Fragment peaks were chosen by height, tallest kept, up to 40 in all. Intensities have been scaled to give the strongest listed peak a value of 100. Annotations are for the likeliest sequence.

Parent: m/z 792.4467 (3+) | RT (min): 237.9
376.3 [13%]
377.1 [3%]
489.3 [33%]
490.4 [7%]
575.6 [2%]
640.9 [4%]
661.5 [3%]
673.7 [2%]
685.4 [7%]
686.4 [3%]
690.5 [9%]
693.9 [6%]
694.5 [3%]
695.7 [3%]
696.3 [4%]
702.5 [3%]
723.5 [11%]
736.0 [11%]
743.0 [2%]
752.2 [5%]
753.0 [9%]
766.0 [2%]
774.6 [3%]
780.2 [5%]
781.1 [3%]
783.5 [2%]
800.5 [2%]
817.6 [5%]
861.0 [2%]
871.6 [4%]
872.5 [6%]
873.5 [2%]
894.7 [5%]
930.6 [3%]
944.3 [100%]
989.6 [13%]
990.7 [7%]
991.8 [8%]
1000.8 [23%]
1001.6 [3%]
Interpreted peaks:
- y1, 376.3
- y2, 489.3
- y4, 702.5
- y5, 817.6
- y6, 930.6
- y10++, 693.9
- b7, 989.6
- b11++, 723.5
- b15++, 944.3
- b16++, 1000.8
- y5-NH3, 800.5
- b6-H2O, 872.5
- b6-H2O 13C, 873.5
- b7 13C, 990.7
Plausible peptides: {"[TMT6plex]-FISSEPVPMEVIDNVIK[TMT6plex]": "99%"}
Modifications: a TMT 6/10/11-plex tag on the N-terminus and a TMT 6/10/11-plex tag on K17
Molecular formula: C103[13C]8H181N21[15N]2O31S
Calculated mass: 2374.3224 Da
Share of listed intensity explained: 67%
Backbone bonds with an ion: 6 of 16
From protein: Iodotyrosine deiodinase 1 (Iyd, Q5BK17)
Protein positions: 101-117
Protein's organism: Rattus norvegicus
Precursor neutral mass: 2374.318 Da

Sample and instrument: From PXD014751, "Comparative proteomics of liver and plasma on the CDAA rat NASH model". Sample species: Rattus norvegicus. Conditions of this sample: strain: Han Wistar (RjHan:WI); time: 12 weeks on diet; diet: CDAA and CSAA animals mixed in one TMT plex. Proteins were cut into peptides with trypsin. The peptide ions were fragmented by CID; the mass spectrometer was Orbitrap Fusion Lumos. Fragments were measured at unit resolution, so match them within 0.5 m/z.